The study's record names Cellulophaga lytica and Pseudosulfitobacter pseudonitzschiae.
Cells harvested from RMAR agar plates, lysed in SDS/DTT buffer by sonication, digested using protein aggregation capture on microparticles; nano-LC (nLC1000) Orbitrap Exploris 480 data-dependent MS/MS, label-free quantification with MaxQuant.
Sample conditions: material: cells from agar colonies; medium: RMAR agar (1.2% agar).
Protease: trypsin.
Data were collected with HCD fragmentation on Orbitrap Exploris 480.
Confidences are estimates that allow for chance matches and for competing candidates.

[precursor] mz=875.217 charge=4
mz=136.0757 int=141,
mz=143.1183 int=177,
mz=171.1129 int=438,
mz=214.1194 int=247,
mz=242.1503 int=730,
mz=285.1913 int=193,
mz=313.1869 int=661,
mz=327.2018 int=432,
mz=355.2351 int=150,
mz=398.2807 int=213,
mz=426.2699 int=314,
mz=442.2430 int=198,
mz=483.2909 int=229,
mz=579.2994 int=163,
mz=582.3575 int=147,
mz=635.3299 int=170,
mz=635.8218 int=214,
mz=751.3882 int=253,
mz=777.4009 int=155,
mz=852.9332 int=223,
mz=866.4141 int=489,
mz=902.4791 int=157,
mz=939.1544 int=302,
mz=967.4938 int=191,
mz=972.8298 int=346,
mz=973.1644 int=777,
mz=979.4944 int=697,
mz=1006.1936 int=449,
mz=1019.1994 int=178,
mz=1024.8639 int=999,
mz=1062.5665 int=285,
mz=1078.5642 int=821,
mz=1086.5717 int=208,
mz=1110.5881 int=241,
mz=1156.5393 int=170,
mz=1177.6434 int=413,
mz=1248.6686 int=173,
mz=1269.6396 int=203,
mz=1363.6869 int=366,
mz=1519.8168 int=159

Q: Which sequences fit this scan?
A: VAAALGVTGDAVERAEALVNAGVDAVVIDTAHGHTK
Assignment confidence: firm, 99%

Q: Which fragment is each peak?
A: 143.12 is a2 | 171.11 is b2 | 214.12 is int VN | 242.15 is b3 | 285.19 is a4 | 313.19 is b4 | 327.20 is int LVN | 426.27 is b5 | 442.24 is y4 | 483.29 is b6 | 579.30 is y5 | 582.36 is b7 | 751.39 is y7 | 852.93 is y17^2 | 866.41 is y8 | 902.48 is y18^2 | 939.15 is y28^3 | 972.83 is y29^3 | 973.16 is y29^3 M+1 | 979.49 is y9 | 1024.86 is y31^3 | 1062.57 is y32^3 | 1078.56 is y10 | 1177.64 is y11 | 1248.67 is y12 | 1363.69 is y13 | 1519.82 is b32-H2O^2

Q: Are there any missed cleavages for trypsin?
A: Cleavage did not occur after R14; the total is 1.

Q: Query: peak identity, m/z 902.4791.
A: The peak at m/z 902.4791 comes from y18^2, that is, the last 18 residues (VNAGVDAVVIDTAHGHTK), charge 2+.